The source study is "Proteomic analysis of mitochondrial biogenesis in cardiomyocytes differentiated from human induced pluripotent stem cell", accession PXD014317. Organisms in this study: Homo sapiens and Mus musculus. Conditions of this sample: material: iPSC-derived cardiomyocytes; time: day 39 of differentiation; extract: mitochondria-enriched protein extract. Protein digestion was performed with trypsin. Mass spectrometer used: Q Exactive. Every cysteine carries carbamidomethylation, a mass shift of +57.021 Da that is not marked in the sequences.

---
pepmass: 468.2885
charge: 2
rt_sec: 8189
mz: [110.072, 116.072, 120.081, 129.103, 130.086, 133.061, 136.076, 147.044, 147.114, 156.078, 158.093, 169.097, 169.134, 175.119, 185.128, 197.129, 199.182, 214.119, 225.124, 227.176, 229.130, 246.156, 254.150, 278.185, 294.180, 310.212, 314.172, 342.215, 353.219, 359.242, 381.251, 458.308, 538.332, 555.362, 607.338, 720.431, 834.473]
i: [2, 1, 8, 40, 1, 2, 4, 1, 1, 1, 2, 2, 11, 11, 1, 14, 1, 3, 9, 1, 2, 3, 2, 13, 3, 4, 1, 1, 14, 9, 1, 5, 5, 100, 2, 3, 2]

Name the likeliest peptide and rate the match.
(-17.03)-QLGVPVIAR
Chance of being right: 0.99

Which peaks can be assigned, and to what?
175.119: y_1, 246.156: y_2, 359.242: y_3, 458.308: y_4, 555.362: y_5, 278.185: y_5²⁺, 225.124: b_2, 158.093: y_1-NH3, 229.130: y_2-NH3, 342.215: y_3-NH3, 538.332: y_5-NH3, 197.129: a_2, 254.150: a_3, 185.128: IA internal, 310.212: PVI internal, 353.219: GVPV internal, 381.251: PVIA internal

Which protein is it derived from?
Titin (TTN, Q8WZ42, Homo sapiens), residues 26308 to 26316.

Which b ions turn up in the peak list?
b2.

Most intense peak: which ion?
The peak at m/z 555.362 belongs to y_5, i.e. the last 5 residues (PVIAR), charge 1+.

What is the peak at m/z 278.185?
m/z 278.185 corresponds to y_5²⁺, i.e. the last 5 residues (PVIAR), charge 2+.